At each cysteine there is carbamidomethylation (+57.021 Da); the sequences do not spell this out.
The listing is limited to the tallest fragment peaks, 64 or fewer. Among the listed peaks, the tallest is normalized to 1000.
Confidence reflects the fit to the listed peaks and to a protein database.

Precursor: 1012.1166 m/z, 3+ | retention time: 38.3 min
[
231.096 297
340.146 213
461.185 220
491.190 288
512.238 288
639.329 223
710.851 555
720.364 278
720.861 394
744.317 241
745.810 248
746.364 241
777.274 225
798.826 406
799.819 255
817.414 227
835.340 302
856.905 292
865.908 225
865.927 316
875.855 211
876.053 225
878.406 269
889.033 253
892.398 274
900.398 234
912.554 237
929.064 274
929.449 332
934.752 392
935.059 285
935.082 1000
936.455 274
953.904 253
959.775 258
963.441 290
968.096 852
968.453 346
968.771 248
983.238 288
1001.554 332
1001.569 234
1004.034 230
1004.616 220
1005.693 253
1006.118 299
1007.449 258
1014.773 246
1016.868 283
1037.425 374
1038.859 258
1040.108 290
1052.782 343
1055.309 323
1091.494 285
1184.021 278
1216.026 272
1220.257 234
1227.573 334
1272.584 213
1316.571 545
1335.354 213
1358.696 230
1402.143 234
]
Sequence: LYQGGCTGPACGTGYAPGRPAT[Dehydrated]GPTIEEVD
Chance of being right: 15%
Could also be: LYQGGCTGPACGTGYAPGRPATGPT[Dehydrated]IEEVD (prob. 15%)
Localization is not certain.
Neutral mass: 3033.328 Da
Ions assigned, assuming the first:
- y4, 491.190
- y14++, 710.851
- y15++, 746.364
- b19-H2O++, 953.904
- parent-H2O+++, 1006.118
- b25++, 1216.026
- b26++, 1272.584

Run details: Conditions of this sample: organism: Macaca fascicularis; material: sperm. Protein cleavage by trypsin. The instrument in this experiment was timsTOF Pro.